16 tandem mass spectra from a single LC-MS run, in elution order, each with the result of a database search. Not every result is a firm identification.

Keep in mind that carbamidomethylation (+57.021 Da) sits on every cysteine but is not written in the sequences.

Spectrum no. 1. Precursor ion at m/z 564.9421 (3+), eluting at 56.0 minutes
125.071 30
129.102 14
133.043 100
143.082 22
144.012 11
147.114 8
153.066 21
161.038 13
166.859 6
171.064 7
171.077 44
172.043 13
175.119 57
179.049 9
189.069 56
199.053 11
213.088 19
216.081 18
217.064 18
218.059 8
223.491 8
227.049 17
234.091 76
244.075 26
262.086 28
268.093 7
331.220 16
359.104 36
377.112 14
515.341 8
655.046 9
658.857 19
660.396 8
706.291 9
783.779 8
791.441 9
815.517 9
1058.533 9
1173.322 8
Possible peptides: {"CTDPDANKALFERR": "90%"}
Elemental formula: C70H113N23O24S
Identified fragments: 133.04 is a1, 175.12 is y1, 213.09 is internal-DP, 234.09 is a2, 244.08 is b2-H2O, 262.09 is b2, 331.22 is y2, 359.10 is b3-H2O, 377.11 is b3, 658.86 is y11++

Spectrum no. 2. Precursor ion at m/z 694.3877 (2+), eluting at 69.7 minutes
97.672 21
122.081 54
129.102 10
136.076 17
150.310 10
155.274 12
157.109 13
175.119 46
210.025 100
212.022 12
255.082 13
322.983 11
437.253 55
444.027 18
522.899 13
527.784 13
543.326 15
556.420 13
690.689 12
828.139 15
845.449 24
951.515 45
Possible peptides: {"RVTSVPPVDVYR": "90%"}
Elemental formula: C62H102N18O18
Identified fragments: 136.08 is imm Y, 157.11 is y1-H2O, 175.12 is y1, 437.25 is y3, 543.33 is b5, 845.45 is y7, 951.52 is b9

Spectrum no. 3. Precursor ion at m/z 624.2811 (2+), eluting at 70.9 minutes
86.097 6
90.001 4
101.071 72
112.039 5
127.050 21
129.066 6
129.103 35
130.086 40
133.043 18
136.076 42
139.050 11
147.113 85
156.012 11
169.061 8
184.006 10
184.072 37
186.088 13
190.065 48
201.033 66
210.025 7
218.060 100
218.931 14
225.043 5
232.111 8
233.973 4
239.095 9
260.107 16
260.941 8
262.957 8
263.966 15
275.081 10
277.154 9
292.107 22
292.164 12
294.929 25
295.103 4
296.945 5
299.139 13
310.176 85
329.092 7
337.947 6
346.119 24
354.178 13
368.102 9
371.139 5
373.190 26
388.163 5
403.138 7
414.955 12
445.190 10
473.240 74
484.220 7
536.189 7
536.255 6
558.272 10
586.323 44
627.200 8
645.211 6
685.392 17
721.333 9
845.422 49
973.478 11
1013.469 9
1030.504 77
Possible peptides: {"GCGQCVLYYK": "99%"}
Elemental formula: C54H82N14O16S2
Identified fragments: 86.10 is imm L/I, 101.07 is imm Q, 129.10 is y1-H2O, 130.09 is y1-NH3, 133.04 is imm C(cam), 136.08 is imm Y, 147.11 is y1, 186.09 is internal-GQ, 190.07 is a2, 218.06 is b2, 232.11 is internal-CV-CO, 260.11 is internal-CV, 275.08 is b3, 277.15 is internal-LY, 292.16 is y2-H2O, 310.18 is y2, 346.12 is internal-CGQ, 373.19 is internal-CVL, 388.16 is internal-QCV, 403.14 is b4, 445.19 is internal-GQCV, 473.24 is y3, 536.26 is internal-CVLY, 586.32 is y4, 645.21 is b6-NH3, 685.39 is y5, 845.42 is y6, 973.48 is y7, 1013.47 is y8-NH3, 1030.50 is y8

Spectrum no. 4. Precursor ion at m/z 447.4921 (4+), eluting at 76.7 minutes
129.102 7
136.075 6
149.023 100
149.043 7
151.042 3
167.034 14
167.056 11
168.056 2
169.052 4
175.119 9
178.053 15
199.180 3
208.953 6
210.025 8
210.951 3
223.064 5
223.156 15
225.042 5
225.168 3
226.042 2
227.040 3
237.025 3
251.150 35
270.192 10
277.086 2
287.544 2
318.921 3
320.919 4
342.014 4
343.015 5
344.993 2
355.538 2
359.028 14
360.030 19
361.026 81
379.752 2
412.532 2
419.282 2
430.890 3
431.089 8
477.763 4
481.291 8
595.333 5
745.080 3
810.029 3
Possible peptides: {"RLPNNTHYELFARR": "90%"}
Elemental formula: C79H123N27O21
Identified fragments: 136.08 is imm Y, 175.12 is y1, 270.19 is b2, 477.76 is y7++, 481.29 is b4, 595.33 is b5

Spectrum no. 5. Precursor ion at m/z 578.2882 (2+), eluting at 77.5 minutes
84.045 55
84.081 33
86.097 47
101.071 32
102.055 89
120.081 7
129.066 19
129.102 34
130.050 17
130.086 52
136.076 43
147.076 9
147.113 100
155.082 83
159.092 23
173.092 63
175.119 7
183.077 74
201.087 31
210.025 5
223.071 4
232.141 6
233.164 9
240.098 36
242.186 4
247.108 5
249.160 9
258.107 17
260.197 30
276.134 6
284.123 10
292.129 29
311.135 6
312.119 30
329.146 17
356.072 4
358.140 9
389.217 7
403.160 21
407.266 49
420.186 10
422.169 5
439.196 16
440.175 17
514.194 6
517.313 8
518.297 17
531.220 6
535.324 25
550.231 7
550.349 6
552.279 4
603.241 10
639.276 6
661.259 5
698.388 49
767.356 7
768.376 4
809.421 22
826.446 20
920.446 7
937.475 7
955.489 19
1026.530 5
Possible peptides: {"EAEQYQFIK": "99%"}
Elemental formula: C53H78N12O17
Identified fragments: 84.05 is imm E-H2O, 84.08 is imm K-NH3, 86.10 is imm L/I, 101.07 is imm Q, 102.06 is a1, 120.08 is imm F, 129.10 is y1-H2O, 130.09 is y1-NH3, 136.08 is imm Y, 147.11 is y1, 173.09 is a2, 183.08 is b2-H2O, 201.09 is b2, 240.10 is internal-EQ-H2O, 242.19 is y2-H2O, 258.11 is internal-EQ, 260.20 is y2, 276.13 is internal-QF, 292.13 is internal-QY, 311.14 is internal-AEQ-H2O, 312.12 is b3-H2O, 329.15 is internal-AEQ, 389.22 is internal-QFI, 407.27 is y3, 420.19 is internal-QYQ, 439.20 is internal-YQF, 440.18 is b4-H2O, 517.31 is y4-H2O, 518.30 is y4-NH3, 535.32 is y4, 552.28 is internal-YQFI, 603.24 is b5-H2O, 698.39 is y5, 809.42 is y6-NH3, 826.45 is y6, 937.48 is y7-H2O, 955.49 is y7, 1026.53 is y8

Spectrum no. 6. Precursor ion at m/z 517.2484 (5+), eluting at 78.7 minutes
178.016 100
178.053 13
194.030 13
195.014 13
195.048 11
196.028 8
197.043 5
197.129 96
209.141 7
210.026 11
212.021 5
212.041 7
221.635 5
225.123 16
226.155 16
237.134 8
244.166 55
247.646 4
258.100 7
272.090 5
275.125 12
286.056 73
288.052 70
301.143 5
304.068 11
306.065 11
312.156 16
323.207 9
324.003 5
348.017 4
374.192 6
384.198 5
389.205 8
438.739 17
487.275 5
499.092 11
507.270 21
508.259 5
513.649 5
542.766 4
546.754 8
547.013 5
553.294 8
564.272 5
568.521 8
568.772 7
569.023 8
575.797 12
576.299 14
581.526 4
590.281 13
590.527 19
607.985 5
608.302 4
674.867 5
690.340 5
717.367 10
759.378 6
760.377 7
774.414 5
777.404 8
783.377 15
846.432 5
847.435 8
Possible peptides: {"[-17.0265]-QLSSDGEREAFTQHHVPADRYR": "90%"}
Elemental formula: C110H164N36O37
Identified fragments: 197.13 is a2, 225.12 is b2, 247.65 is y3++, 312.16 is b3, 374.19 is internal-HHV, 384.20 is y9+++, 389.21 is y6++, 438.74 is y7++, 507.27 is y8++, 513.65 is p-H2O^5, 575.80 is y9++, 576.30 is y9++ isotope, 690.34 is y11++, 760.38 is y6-NH3, 777.40 is y6

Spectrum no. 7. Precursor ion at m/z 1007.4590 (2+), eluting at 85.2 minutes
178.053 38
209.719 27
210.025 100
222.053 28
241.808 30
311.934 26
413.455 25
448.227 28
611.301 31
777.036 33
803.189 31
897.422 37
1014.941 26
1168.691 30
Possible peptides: {"QLNM[+15.9949]TDAQAQSQAYWSR": "60%", "another sequence or form": "40%"}
Identified fragments: 448.23 is y3, 611.30 is y4, 897.42 is y7

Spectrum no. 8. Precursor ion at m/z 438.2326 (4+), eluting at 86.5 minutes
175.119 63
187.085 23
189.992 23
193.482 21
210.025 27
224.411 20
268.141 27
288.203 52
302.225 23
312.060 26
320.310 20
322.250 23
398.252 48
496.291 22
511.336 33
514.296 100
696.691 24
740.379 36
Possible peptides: {"QRLIMDLHNDPELR": "90%"}
Elemental formula: C74H124N24O23S
Identified fragments: 175.12 is y1, 268.14 is b2-NH3, 288.20 is y2, 398.25 is b3, 496.29 is y4-H2O, 511.34 is b4, 514.30 is y4, 740.38 is b6-NH3

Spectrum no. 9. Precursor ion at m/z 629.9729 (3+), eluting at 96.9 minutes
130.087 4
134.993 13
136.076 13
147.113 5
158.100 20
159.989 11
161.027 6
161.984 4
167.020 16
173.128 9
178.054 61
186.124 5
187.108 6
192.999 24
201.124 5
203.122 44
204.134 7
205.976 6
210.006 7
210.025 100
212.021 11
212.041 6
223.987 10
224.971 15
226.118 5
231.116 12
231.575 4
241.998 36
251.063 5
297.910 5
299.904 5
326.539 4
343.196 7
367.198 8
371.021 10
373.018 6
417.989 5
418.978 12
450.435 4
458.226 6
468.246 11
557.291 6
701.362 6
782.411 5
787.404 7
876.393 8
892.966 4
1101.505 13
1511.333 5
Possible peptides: {"MVDVKDVPQNMYTYGK": "90%"}
Elemental formula: C83H130N20O26S2
Identified fragments: 130.09 is y1-NH3, 136.08 is imm Y, 147.11 is y1, 186.12 is y2-H2O, 187.11 is y2-NH3, 203.12 is a2, 204.13 is y2, 231.12 is b2, 343.20 is internal-DVK, 367.20 is y3, 458.23 is internal-DVKD, 468.25 is y4, 787.40 is b7, 876.39 is y7, 1101.51 is y9

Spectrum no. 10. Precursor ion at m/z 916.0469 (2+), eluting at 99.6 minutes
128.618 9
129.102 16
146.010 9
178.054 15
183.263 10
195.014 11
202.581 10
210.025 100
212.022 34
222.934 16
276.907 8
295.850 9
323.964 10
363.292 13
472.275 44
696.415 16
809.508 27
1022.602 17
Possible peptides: {"AKLFHVIPGTPVVPVEK": "60%", "another sequence or form": "40%"}
Identified fragments: 129.10 is y1-H2O, 472.28 is y4, 696.42 is b6, 809.51 is b7, 1022.60 is y10

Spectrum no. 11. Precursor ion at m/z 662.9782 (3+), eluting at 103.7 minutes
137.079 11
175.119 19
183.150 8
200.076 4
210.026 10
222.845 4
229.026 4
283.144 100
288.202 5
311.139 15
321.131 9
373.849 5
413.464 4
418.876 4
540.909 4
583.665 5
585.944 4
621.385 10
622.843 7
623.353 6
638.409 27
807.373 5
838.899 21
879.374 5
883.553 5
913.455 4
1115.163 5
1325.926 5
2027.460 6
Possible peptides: {"YFSDDDASTFAEPPRLR": "90%"}
Elemental formula: C88H127N23O30
Identified fragments: 175.12 is y1, 283.14 is a2, 288.20 is y2, 311.14 is b2, 621.39 is y5-NH3, 622.84 is y11++, 638.41 is y5, 838.90 is y15++

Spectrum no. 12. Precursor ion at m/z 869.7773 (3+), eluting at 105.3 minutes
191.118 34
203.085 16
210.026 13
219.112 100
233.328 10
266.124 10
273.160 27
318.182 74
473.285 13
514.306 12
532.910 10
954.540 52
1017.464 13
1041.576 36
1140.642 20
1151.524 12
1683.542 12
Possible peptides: {"FAVVYCGNHQYKVSPGDVIAVQR": "90%"}
Elemental formula: C117H179N33O33S
Identified fragments: 191.12 is a2, 219.11 is b2, 266.12 is internal-HQ, 318.18 is b3, 473.29 is y4, 954.54 is y9, 1041.58 is y10, 1140.64 is y11

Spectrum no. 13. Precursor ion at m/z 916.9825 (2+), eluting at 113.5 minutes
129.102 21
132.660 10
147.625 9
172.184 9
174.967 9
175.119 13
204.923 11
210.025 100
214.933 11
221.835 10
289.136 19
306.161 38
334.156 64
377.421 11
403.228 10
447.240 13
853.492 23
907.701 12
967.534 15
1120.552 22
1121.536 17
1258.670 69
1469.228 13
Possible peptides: {"WFIQPGHNPNPSGLLR": "90%"}
Elemental formula: C85H125N25O21
Identified fragments: 175.12 is y1, 306.16 is a2, 334.16 is b2, 447.24 is b3, 853.49 is y8, 967.53 is y9, 1258.67 is y12

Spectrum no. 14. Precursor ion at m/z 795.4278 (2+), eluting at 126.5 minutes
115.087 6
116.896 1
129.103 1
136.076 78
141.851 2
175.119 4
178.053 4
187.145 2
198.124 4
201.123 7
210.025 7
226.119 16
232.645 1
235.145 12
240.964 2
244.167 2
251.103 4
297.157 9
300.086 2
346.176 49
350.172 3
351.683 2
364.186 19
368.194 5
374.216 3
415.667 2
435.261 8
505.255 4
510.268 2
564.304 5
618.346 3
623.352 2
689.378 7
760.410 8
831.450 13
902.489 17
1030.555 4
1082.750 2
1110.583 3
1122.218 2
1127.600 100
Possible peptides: {"LSYVPQAAAALMAQR": "99%"}
Elemental formula: C70H116N20O20S
Identified fragments: 136.08 is imm Y, 175.12 is y1, 198.12 is internal-PQ-CO, 201.12 is b2, 226.12 is internal-PQ, 251.10 is internal-SY, 297.16 is internal-PQA, 346.18 is b3-H2O, 350.17 is internal-SYV, 364.19 is b3, 368.19 is internal-PQAA, 374.22 is y3, 505.26 is y4, 510.27 is internal-PQAAAA, 564.30 is y11++, 618.35 is y5, 689.38 is y6, 760.41 is y7, 831.45 is y8, 902.49 is y9, 1030.56 is y10, 1110.58 is y11-NH3, 1127.60 is y11

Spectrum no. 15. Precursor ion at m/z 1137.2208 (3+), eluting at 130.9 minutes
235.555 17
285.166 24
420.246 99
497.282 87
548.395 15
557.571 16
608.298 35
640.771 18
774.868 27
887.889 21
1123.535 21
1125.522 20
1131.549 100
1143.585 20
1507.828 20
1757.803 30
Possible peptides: {"QRYSAAALKEALAMMPEGFETCDVSRPPQR": "60%", "another sequence or form": "40%"}
Identified fragments: 285.17 is b2, 420.25 is y7++, 497.28 is y4, 608.30 is y10++, 774.87 is y13++, 1131.55 is p-NH3+++, 1757.80 is y15-NH3

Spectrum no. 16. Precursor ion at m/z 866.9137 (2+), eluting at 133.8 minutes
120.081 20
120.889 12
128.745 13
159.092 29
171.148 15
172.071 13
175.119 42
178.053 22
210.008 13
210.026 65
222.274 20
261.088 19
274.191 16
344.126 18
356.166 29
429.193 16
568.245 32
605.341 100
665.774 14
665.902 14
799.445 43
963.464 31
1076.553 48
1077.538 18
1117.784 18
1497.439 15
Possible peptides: {"[-17.0265]-QLMETALDQDPAYVR": "90%"}
Elemental formula: C75H117N19O26S
Identified fragments: 175.12 is y1, 274.19 is y2, 356.17 is b3, 568.25 is b5-H2O, 605.34 is y5, 963.46 is y8, 1076.55 is y9

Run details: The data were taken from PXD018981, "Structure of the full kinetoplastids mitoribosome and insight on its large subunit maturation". Species listed for the study: Leishmania tarentolae and Trypanosoma cruzi cruzi. enzyme=trypsin. Source instrument: Q Exactive.